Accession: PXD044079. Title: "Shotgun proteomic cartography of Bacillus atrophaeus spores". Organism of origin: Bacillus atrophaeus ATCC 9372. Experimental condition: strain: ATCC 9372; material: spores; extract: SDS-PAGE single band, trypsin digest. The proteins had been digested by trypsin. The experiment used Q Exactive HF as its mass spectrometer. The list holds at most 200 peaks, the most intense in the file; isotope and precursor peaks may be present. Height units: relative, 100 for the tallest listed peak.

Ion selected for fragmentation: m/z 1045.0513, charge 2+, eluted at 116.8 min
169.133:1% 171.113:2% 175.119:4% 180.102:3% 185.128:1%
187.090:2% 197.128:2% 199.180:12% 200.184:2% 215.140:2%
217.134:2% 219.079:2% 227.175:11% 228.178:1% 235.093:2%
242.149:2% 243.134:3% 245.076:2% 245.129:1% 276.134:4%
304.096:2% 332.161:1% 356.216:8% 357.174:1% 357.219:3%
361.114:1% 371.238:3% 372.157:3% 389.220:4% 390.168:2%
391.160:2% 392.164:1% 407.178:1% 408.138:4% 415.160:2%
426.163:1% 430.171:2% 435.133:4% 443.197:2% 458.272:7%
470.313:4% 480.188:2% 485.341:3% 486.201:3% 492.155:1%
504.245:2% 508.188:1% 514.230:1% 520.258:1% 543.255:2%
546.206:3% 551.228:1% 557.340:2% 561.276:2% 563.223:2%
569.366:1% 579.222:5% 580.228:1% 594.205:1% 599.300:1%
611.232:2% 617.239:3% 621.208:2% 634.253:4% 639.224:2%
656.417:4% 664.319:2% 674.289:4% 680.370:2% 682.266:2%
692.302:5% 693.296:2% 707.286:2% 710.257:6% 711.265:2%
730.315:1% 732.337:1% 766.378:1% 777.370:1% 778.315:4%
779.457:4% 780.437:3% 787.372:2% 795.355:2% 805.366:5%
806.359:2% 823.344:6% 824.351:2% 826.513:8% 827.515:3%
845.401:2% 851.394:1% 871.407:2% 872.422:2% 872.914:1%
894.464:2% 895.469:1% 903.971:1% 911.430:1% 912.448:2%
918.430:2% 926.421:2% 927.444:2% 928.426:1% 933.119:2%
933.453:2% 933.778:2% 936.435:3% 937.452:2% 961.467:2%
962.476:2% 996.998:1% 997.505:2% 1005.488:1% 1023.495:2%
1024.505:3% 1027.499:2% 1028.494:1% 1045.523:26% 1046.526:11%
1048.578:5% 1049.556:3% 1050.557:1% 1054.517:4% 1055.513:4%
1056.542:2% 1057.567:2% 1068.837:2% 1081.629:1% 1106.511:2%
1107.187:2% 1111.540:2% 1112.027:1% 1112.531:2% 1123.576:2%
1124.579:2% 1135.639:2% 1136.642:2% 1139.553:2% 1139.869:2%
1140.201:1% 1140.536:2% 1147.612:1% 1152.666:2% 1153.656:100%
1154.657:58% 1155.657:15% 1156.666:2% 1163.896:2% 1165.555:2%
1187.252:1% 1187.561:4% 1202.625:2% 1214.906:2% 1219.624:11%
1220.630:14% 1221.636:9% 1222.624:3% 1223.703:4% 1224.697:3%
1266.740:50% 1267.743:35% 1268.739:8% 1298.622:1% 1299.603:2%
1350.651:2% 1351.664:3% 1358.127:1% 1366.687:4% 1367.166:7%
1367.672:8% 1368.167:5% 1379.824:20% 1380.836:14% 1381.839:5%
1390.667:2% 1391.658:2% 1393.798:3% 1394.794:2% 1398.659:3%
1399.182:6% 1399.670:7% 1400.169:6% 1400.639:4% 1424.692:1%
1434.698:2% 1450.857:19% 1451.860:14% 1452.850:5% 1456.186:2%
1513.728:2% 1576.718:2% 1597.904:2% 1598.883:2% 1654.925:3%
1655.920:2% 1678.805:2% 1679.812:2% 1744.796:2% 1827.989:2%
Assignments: 175.12 y1 +R, 371.24 y3 +PV, 458.27 y4 +S, 557.34 y5 +V, 826.51 y8 +GIV, 1153.66 y11 +PTE, 1266.74 y12 +L, 1379.82 y13 +I, 1450.86 y14 +A, 435.13 b4, 492.16 b5 +G, 639.22 b6 +F, 710.26 b7 +A, 823.34 b8 +I, 936.44 b9 +L, 1135.64 y11-H2O, 245.08 b2-H2O, 621.21 b6-H2O, 235.09 a2, 611.23 a6, 682.27 a7, 795.36 a8, 169.13 int(PV-CO), 171.11 int(GI), 185.13 int(AI), 197.13 int(PV), 199.18 int(IL-CO), 227.18 int(IL), 276.13 int(GFA), 304.10 int(MGD), 361.11 int(MGDG), 389.22 int(GFAI), 391.16 int(DGFA), 200.18 int(IL-CO) isotope, 228.18 int(IL) isotope, 711.27 b7 isotope, 824.35 b8 isotope, 827.52 y8 isotope, 1136.64 y11-H2O isotope, 1154.66 y11 isotope, 1155.66 y11 2nd isotope, 1156.67 y11 3rd isotope, 1267.74 y12 isotope, 1268.74 y12 2nd isotope, 1380.84 y13 isotope, 1381.84 y13 2nd isotope, 1451.86 y14 isotope
Candidate: MMGDGFAILPTEGIVVSPVR
Confidence: strong, 90%
Modified residues: none
Error: +6.4 ppm
Intensity explained: 52%
Cleavages seen: 11 of 19
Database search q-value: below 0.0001
Protein match: PTS system glucose-specific transporter subunit IICBA (BATR1942_04710, A0ABM5LVL4)
Position in protein: 575-594
Measured neutral mass: 2088.088 Da
Residues whose order the peaks leave open: M1-D4, P10-E12, G13-V15, P18-V19